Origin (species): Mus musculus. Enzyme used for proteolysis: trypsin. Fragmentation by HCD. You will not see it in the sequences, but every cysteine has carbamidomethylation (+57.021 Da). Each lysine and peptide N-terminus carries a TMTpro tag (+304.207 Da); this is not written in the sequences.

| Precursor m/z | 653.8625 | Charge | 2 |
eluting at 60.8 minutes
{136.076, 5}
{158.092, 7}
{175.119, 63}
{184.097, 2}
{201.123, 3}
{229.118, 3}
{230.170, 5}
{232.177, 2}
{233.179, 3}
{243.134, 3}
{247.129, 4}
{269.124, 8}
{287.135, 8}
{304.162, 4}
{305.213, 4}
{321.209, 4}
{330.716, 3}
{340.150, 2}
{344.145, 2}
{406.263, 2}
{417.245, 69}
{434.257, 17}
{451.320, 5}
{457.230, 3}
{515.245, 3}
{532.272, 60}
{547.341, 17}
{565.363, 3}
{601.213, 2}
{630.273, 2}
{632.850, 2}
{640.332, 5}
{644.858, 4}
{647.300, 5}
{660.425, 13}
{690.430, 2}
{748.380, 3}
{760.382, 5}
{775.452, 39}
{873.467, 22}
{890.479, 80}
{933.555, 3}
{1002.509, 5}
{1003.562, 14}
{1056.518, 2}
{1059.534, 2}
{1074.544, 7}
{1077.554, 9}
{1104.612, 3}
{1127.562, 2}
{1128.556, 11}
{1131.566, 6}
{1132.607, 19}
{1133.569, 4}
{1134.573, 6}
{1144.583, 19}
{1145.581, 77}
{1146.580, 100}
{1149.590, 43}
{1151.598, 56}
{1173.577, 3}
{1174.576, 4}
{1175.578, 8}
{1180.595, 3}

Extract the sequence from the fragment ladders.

Precursor neutral mass is 1305.710 Da (m/z 653.8625, charge state 2+).

y series, C-terminal residue first, counted from water plus a proton (19.018):
y1 175.119: +156.101 = R
y2 304.162: +129.043 = E
y3 417.245: +113.083 = L/I
y4 532.272: +115.027 = D
y5 647.300: +115.028 = D
y6 760.382: +113.082 = L/I
y7 873.467: +113.085 = L/I
Gap from the last y ion to MH+: 433.25 = E with the terminal +304.21

Stepping through the b ions from the N-terminus, beginning from a proton (1.007):
b1 434.257: +433.250 = E with the terminal +304.21
b2 547.341: +113.084 = L/I
b3 660.425: +113.084 = L/I
b4 775.452: +115.027 = D
b5 890.479: +115.027 = D
b6 1003.562: +113.083 = L/I
b7 1132.607: +129.045 = E
MH+ less water exceeds the last b ion by 156.10, corresponding to R

The spectrum is assigned to ELIDDIER, calculated mass 1305.710 Da. The mass differences alone cannot distinguish L from I.

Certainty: 0.99
Ion assignments: 175.119: y1, 304.162: y2, 417.245: y3, 532.272: y4, 647.300: y5, 760.382: y6, 873.467: y7, 434.257: b1, 547.341: b2, 660.425: b3, 775.452: b4, 890.479: b5, 1003.562: b6, 1132.607: b7, 158.092: y1-NH3, 287.135: y2-NH3, 515.245: y4-NH3, 630.273: y5-NH3, 406.263: a1, 1104.612: a7, 644.858: prec-H2O++, 201.123: int(ID-CO), 229.118: int(ID), 243.134: int(IE), 344.145: int(IDD), 457.230: int(LIDD), 305.213: tag ion